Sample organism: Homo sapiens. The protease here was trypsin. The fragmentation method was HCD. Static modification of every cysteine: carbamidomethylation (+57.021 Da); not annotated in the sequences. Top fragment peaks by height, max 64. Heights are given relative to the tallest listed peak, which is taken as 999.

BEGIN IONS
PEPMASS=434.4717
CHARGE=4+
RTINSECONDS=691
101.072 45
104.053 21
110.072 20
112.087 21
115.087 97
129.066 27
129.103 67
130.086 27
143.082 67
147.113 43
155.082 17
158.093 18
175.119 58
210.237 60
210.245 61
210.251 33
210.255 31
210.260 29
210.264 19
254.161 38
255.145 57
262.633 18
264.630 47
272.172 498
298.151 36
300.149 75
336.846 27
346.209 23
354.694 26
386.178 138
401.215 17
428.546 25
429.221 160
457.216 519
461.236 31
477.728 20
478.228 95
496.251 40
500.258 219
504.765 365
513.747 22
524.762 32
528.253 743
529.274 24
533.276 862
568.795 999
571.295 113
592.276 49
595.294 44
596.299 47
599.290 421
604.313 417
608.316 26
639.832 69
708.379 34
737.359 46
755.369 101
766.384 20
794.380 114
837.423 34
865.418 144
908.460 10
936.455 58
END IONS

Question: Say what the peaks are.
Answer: y1 +R (175.119) | y2 +P (272.172) | y3 +E (401.215) | y4 +Q (529.274) | y6 +PE (755.369) | y8^2 +PR (504.765) | y8^3 (336.846) | y9^2 +G (533.276) | y10^2 +A (568.795) | y11^2 +A (604.313) | y12^2 +A (639.832) | b4 (386.178) | b5 +A (457.216) | b6 +A (528.253) | b6^2 (264.630) | b7 +A (599.290) | b7^2 (300.149) | y1-17 (158.093) | y2-18 (254.161) | y2-17 (255.145) | y6-18 (737.359) | y8-17^2 (496.251) | y9-17^2 (524.762) | b13-17^2 (595.294) | a5 (429.221) | a6 (500.258) | a7 (571.295) | AA-28 internal (115.087) | GA internal (129.066) | AA internal (143.082) | GP internal (155.082) | PRPEQ internal (608.316) | imm Q (101.072) | imm R-17 (112.087)

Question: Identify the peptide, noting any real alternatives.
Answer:
1. RDGGAAAAGPRPEQEPR (99%)

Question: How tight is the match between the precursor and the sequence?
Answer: Error +1.1 ppm vs. calculated m/z 434.4712.

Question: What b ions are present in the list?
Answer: b4, b5, b6 and b7.

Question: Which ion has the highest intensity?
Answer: The peak at m/z 568.795 is y10^2: the last 10 residues (AGPRPEQEPR), charge 2+.